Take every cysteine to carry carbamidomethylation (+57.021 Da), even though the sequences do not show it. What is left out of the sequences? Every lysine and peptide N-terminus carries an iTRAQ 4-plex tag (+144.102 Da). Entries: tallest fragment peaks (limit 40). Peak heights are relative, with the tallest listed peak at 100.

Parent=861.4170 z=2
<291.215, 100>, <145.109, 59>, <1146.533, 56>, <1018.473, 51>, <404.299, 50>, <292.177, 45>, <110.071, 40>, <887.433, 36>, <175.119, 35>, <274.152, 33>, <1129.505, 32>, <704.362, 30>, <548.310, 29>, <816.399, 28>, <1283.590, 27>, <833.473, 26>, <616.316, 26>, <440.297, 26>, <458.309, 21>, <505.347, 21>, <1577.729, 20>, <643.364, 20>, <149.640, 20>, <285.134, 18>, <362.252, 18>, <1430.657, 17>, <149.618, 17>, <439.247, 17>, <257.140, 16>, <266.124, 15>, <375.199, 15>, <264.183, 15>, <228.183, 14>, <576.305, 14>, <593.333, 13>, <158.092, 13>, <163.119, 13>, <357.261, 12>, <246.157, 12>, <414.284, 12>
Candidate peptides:
1) FFHQMAAEQGQAGR (prob. 99%)
Theoretical neutral mass: 1720.8226 Da; Mass error: -1.8 ppm; Explained intensity: 57%; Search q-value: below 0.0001; Species: Mus musculus; Stretches of unproven order: A7-E8, Q9-G13
Assigned peaks: y1 +R = 175.119, y6 = 616.316, y8 +AE = 816.399, y9 +A = 887.433, y10 +M = 1018.473, y11 +Q = 1146.533, y12 +H = 1283.590, y13 +F = 1430.657, b1 +F = 292.177, b2 +F = 439.247, b3 +H = 576.305, b4 +Q = 704.362, y1-NH3 = 158.092, y11-NH3 = 1129.505, a1 = 264.183, a3 = 548.310, int FH-CO = 257.140, int HQ = 266.124, int FH = 285.134, imm. H = 110.071, tag ion = 145.109

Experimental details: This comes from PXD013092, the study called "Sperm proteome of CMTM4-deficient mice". The material is from Mus musculus. Recorded for this sample: material: sperm; itraq mix: Cmtm4 knockout and wild type. enzyme=trypsin. The instrument in this experiment was Q Exactive.